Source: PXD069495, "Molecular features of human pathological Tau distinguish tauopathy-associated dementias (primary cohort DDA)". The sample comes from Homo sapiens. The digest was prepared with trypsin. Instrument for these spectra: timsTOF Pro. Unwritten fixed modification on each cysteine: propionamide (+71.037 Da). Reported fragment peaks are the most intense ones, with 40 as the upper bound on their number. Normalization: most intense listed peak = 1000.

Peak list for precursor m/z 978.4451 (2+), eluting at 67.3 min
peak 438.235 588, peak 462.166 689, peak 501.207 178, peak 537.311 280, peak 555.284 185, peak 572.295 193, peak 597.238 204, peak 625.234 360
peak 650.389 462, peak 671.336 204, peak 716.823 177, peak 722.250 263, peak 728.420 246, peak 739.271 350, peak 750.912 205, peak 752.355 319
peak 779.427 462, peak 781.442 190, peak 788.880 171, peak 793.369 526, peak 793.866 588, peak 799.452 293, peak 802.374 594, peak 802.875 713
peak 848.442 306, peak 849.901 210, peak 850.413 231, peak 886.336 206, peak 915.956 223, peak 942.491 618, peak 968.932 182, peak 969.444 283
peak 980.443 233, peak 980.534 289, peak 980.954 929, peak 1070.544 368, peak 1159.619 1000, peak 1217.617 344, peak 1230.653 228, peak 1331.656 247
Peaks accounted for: y3 438.24, b4 462.17, y4 537.31, b5 625.23, y5 650.39, b6-NH3 722.25, b6 739.27, y6 779.43, b7 886.34, y7 942.49, prec-H2O^2+ 969.44, y8 1070.54, y9 1217.62, y10 1331.66
Proposed peptide: M(ox)ANEYNFQYELVQYK
Match confidence: almost certain
Calculated monoisotopic mass: 1954.8771 Da | Mass error: -0.8 ppm | Bonds covered: 9 of 14 | Source protein: UDP-glucose:glycoprotein glucosyltransferase 1 (UGGT1, Q9NYU2) | Protein positions: 1306-1320 | Precursor neutral mass: 1954.876 Da